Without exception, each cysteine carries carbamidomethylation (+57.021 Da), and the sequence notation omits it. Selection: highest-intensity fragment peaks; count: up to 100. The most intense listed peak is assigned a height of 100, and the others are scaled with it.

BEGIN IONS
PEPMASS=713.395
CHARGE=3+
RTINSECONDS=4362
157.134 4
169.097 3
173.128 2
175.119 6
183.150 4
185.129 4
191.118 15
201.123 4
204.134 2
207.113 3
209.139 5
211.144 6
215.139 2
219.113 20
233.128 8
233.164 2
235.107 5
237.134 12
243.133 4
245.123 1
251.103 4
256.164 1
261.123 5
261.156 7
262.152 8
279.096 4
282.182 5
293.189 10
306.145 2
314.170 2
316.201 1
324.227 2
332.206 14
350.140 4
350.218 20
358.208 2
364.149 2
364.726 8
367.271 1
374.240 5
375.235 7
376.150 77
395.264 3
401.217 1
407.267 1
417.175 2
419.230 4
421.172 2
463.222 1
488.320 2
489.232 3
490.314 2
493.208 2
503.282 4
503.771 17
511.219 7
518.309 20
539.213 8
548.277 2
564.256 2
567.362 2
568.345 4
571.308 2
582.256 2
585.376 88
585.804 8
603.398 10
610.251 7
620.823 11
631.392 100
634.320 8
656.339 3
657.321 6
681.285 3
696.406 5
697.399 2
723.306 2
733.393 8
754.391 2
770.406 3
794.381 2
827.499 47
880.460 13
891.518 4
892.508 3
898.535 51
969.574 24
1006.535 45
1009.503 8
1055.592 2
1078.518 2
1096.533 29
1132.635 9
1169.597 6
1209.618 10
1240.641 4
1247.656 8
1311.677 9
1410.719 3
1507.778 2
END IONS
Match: HVLPALPYDYAALEPIISR
Confidence: 99%
Mods: none
Elemental formula: C101H156N24O27
Monoisotopic mass: 2137.1572 Da
Share of listed intensity explained: 80%
Cleavages seen: 15 of 18
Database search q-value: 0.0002
From protein: Superoxide dismutase (PSYICH_LOCUS7452, A0A9P0CQ10)
Organism: Psylliodes chrysocephalus
Precursor neutral mass: 2137.163 Da
Residues whose order the peaks leave open: H1-V2, P4-A5, L13-E14
Assignments: 157.134 [AL-CO internal]; 169.097 [PA internal]; 173.128 [IS-CO internal]; 175.119 [y1]; 183.150 [LP-CO internal]; 185.129 [AL internal]; 201.123 [IS internal]; 207.113 [YA-CO internal]; 209.139 [a2]; 211.144 [LP internal]; 215.139 [LE-CO internal]; 233.128 [PY-CO internal]; 235.107 [YA internal]; 237.134 [b2]; 243.133 [LE internal]; 245.123 [y2-NH3]; 251.103 [YD-CO internal]; 256.164 [AAL internal]; 261.123 [PY internal]; 262.152 [y2]; 279.096 [YD internal]; 282.182 [LPA internal]; 293.189 [y5^2+]; 306.145 [YAA internal]; 314.170 [ALE internal]; 316.201 [b6^2+]; 324.227 [PII internal]; 332.206 [b3-H2O]; 350.218 [b3]; 358.208 [y3-NH3]; 364.726 [b7^2+]; 375.235 [y3]; 376.150 [PYD internal]; 395.264 [LPAL internal]; 421.172 [DYAA internal]; 488.320 [y4]; 489.232 [LPYD internal]; 490.314 [a5]; 503.771 [b9^2+]; 518.309 [b5]; 539.213 [PYDY internal]; 567.362 [y5-H2O]; 568.345 [y5-NH3]; 585.376 [y5]; 603.398 [a6]; 610.251 [PYDYA internal]; 620.823 [b11^2+]; 631.392 [b6]; 656.339 [b12^2+]; 657.321 [PALPYD internal]; 681.285 [PYDYAA internal]; 696.406 [y6-H2O]; 754.391 [y13^2+]; 827.499 [y7]; 898.535 [y8]; 969.574 [y9]; 1006.535 [b9]; 1132.635 [y10]; 1169.597 [b10]; 1240.641 [b11]; 1247.656 [y11]; 1311.677 [b12]; 1410.719 [y12]; 1507.778 [y13]
Likely interfering peptide: AFISEFVMEIGGK/2 at m/z 714.36, with 204.134 [y2]; 219.113 [b2]; 261.156 [y3]; 374.240 [y4]; 419.230 [b4]; 503.282 [y5]; 634.320 [y6]; 733.393 [y7]; 880.460 [y8]; 1009.503 [y9]; 1096.533 [y10]; 1209.618 [y11]

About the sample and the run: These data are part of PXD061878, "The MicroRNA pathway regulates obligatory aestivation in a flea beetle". Sampled organism(s): Psylliodes chrysocephalus. Sample details: material: whole body, adult females (pool of 4). Digestion: trypsin. Fragmentation by HCD; spectra measured on Q Exactive.